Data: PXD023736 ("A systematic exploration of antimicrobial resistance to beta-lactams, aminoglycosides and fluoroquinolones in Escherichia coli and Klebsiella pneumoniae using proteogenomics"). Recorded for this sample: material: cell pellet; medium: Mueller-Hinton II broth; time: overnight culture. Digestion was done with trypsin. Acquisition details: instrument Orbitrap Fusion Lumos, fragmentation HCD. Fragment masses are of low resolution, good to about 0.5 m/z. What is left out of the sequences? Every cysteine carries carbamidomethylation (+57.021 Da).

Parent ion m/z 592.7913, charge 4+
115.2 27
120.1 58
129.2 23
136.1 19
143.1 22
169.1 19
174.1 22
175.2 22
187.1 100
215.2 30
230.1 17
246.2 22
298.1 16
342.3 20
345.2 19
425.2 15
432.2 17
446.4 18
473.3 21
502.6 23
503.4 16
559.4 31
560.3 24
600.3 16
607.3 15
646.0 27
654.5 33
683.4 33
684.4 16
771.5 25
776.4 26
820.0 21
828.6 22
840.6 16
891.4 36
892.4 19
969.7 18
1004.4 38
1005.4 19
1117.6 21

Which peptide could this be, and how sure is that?
AANDDLLNSFW[Trp->Kynurenin]LLDSEKGEAR [0.90]

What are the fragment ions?
115.2 a2
120.1 imm(F)
129.2 b3++
143.1 b2
246.2 y2
345.2 y6++
432.2 y4
446.4 y8++
559.4 y10++
560.3 y5
600.3 b6
654.5 y11++
771.5 y13++
776.4 y7
828.6 y14++
840.6 b15++
891.4 y8
892.4 y8 M+1
1004.4 y9
1005.4 y9 M+1
1117.6 y10

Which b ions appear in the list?
b2, b3, b6 and b15.

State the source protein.
Autonomous glycyl radical cofactor (grcA, P68067), residues 10 to 30.

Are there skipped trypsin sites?
1 (after K17).